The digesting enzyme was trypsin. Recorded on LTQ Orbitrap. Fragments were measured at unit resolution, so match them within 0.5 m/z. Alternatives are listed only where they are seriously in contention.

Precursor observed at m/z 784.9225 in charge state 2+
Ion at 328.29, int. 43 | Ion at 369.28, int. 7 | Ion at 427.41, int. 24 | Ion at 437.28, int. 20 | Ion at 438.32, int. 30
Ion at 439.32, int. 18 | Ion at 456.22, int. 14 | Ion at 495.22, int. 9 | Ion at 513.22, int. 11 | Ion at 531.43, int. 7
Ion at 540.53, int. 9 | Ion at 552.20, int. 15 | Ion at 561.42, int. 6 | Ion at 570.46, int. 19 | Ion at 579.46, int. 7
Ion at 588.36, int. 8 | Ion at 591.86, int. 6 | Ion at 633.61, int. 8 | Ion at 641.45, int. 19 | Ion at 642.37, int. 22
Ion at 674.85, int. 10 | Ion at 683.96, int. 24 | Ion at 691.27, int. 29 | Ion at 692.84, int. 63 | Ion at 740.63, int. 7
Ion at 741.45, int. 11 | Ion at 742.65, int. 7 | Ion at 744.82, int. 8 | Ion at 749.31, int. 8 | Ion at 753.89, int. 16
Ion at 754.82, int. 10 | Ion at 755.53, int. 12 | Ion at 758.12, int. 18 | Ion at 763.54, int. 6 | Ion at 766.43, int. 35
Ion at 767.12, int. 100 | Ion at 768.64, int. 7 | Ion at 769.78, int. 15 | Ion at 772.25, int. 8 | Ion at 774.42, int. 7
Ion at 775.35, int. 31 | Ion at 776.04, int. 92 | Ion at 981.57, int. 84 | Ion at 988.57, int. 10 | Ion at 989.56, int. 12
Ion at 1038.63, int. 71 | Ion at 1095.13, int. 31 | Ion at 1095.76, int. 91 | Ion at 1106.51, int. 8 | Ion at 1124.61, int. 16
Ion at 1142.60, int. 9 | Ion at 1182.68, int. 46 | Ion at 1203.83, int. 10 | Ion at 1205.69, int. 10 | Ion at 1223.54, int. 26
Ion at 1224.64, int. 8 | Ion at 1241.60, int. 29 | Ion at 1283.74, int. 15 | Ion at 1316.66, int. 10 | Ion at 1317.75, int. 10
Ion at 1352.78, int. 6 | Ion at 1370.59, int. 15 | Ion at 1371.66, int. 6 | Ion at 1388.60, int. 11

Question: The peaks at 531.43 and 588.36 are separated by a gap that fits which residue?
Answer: The gap comes to 56.93. The residue that fits is glycine (G), residue mass 57.02.

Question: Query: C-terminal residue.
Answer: Arginine [R].

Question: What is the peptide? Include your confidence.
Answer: ALTTSGGPENTLVFR[+6.0201]
Estimated confidence: high

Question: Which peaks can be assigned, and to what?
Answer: y2+ 328.29 | y3+ 427.41 | y4+ 540.53 | y5+ 641.45 | y6+ 755.53 | y8+ 981.57 | y9+ 1038.63 | y10+ 1095.76 | y11+ 1182.68 | y11++ 591.86 | y12+ 1283.74 | y12++ 642.37 | y13++ 692.84 | b6+ 531.43 | b7+ 588.36 | b12+ 1142.60 | b13+ 1241.60 | y12-H2O++ 633.61 | y13-H2O++ 683.96 | y14-H2O++ 740.63 | b4-H2O+ 369.28 | b5-H2O+ 456.22 | b12-H2O+ 1124.61 | prec-H2O++ 776.04

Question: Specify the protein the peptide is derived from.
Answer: KN motif and ankyrin repeat domain-containing protein 2 (Kank2, Q8BX02), residues 368 to 382.

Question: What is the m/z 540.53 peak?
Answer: m/z 540.53 corresponds to y4+, i.e. the last 4 residues (LVFR), charge 1+.

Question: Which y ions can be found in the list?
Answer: y2, y3, y4, y5, y6, y8, y9, y10, y11, y12 and y13.

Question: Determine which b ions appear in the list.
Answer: b6, b7, b12 and b13.